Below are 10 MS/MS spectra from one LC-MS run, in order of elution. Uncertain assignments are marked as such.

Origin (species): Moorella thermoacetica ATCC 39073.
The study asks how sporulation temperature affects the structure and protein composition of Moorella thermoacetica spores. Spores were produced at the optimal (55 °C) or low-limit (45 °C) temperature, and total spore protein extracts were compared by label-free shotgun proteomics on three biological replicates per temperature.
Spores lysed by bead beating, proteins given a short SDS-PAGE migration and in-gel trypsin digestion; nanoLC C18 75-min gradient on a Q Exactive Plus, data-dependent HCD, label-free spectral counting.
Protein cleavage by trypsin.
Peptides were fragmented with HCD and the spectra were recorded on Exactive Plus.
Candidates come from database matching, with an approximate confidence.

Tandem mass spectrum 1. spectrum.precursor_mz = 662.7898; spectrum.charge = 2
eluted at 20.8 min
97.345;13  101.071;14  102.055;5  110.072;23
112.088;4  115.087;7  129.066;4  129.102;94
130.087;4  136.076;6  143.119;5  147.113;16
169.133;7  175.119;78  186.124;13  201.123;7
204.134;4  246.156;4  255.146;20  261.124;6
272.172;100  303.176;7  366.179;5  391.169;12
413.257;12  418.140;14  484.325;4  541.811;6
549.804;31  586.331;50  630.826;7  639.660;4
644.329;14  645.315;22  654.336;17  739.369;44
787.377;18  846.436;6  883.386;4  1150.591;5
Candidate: unassigned

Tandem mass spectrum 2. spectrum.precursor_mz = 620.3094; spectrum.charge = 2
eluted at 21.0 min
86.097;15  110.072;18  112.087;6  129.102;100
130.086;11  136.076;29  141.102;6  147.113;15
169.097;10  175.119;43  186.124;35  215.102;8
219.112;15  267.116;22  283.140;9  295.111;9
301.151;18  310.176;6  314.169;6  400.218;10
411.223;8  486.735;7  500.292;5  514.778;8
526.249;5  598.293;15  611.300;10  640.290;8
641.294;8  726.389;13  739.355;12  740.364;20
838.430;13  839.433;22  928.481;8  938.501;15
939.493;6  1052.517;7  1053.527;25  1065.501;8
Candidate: unidentified
Seems to contain ions of: GKDVVVNDTYK/2 at m/z 619.32, with 147.113 -> y1, 186.124 -> b2, 301.151 -> b3, 310.176 -> y2, 400.218 -> b4, 411.223 -> y3, 526.249 -> y4, 640.290 -> y5, 838.430 -> y7

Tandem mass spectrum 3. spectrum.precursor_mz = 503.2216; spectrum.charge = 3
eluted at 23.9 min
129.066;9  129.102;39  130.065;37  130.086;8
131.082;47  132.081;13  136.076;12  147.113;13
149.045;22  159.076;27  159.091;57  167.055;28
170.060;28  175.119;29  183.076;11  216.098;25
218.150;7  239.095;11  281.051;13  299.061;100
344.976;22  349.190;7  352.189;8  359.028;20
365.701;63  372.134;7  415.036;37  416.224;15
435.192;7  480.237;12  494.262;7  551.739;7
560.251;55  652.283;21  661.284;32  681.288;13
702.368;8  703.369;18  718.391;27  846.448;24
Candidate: unassigned

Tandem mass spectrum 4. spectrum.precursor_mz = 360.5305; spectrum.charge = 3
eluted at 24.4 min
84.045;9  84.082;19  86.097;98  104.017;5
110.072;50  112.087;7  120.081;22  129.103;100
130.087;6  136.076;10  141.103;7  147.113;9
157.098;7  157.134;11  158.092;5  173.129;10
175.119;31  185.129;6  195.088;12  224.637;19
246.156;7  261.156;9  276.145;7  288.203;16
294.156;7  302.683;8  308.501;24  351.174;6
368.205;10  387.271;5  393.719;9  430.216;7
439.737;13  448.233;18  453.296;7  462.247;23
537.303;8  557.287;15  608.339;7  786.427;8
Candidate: none found

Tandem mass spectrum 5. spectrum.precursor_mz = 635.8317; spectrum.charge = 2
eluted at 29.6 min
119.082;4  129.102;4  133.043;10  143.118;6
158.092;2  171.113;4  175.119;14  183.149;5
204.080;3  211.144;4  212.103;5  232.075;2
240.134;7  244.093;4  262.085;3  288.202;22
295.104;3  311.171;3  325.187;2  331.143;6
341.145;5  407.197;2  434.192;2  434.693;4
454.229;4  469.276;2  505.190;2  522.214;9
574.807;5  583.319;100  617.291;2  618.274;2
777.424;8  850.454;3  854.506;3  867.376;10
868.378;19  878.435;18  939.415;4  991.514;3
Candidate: NFDHAGEVLLR
Probability: 35%
Other possibilities: none found
Peak annotations:
119.082;4 [?]  129.102;4 [?]  133.043;10 [?]  143.118;6 [?]
158.092;2 [y1-NH3]  171.113;4 [?]  175.119;14 [y1]  183.149;5 [?]
204.080;3 [?]  211.144;4 [?]  212.103;5 [?]  232.075;2 [?]
240.134;7 [?]  244.093;4 [?]  262.085;3 [?]  288.202;22 [y2]
295.104;3 [?]  311.171;3 [?]  325.187;2 [?]  331.143;6 [?]
341.145;5 [?]  407.197;2 [?]  434.192;2 [?]  434.693;4 [?]
454.229;4 [?]  469.276;2 [?]  505.190;2 [?]  522.214;9 [?]
574.807;5 [?]  583.319;100 [?]  617.291;2 [?]  618.274;2 [?]
777.424;8 [?]  850.454;3 [?]  854.506;3 [?]  867.376;10 [?]
868.378;19 [?]  878.435;18 [?]  939.415;4 [?]  991.514;3 [y9-H2O]

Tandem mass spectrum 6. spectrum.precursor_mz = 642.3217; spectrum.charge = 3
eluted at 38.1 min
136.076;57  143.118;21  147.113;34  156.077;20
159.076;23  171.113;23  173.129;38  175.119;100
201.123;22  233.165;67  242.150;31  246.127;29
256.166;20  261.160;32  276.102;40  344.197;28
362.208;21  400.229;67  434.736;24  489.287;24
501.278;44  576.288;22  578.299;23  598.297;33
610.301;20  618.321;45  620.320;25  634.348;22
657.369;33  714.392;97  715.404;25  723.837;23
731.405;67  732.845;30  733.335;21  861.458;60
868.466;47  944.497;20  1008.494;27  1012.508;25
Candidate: no confident match

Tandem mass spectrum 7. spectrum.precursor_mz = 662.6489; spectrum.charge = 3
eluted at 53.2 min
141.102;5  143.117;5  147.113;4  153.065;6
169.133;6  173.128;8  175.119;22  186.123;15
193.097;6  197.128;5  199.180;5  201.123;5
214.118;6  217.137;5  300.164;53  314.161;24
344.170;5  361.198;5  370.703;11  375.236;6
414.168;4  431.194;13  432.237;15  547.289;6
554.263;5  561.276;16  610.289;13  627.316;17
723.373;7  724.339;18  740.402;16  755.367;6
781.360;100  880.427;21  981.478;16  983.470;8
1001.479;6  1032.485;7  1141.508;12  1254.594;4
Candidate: not identified

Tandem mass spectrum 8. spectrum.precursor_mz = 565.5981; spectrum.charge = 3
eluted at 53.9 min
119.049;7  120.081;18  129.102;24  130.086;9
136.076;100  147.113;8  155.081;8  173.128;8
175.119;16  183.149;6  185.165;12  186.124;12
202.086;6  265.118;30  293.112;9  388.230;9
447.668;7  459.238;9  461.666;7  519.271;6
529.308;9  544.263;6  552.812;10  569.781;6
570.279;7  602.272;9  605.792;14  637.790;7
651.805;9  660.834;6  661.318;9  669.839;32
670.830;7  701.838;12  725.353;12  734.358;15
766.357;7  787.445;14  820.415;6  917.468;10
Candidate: no peptide assigned

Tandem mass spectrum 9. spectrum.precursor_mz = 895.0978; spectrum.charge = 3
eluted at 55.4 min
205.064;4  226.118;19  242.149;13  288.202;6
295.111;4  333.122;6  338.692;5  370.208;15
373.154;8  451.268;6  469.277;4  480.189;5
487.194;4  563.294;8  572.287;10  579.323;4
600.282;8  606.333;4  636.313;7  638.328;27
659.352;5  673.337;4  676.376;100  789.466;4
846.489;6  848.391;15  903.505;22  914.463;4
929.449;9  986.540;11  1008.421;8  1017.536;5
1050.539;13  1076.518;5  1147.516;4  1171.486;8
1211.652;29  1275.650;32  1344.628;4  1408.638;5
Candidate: not identified

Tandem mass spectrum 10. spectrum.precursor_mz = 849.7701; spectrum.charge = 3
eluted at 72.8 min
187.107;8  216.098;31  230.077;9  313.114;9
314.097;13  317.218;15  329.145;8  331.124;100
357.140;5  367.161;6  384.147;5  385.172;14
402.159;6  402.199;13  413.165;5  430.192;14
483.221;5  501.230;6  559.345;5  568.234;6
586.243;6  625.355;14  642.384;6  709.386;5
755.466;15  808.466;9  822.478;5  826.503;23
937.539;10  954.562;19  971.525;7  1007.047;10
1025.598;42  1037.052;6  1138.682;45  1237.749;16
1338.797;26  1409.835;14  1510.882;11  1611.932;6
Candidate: no reliable match